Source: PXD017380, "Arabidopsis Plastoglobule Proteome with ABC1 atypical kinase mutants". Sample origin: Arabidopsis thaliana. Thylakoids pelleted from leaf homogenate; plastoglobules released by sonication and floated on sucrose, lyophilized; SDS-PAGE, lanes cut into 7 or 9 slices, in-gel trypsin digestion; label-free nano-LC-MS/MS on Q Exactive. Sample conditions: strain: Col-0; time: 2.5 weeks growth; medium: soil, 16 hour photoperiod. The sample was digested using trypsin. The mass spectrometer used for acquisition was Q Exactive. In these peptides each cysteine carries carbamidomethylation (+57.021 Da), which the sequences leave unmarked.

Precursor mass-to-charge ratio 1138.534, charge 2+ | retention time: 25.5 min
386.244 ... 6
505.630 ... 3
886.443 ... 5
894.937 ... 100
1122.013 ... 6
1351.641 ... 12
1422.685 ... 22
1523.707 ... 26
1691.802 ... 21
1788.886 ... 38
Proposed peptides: {"AAEDTPPATASSDSSSTTAAAAPAK": "90%"}
Modifications: none | Elemental formula: C92H150N26O41 | Monoisotopic mass: 2275.0452 Da | Explained intensity: 96% | Bonds covered: 6 of 24 | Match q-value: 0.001 | Observed mass: 2275.053 Da | Order taken from the database: A1-T5, P7-A8, S11-A21, A22-K25
What each peak is: y4 (386.244); y20-17^2 (886.443); y20^2 (894.937); y15 (1351.641); y16 (1422.685); y17 (1523.707); y19 (1691.802); y20 (1788.886)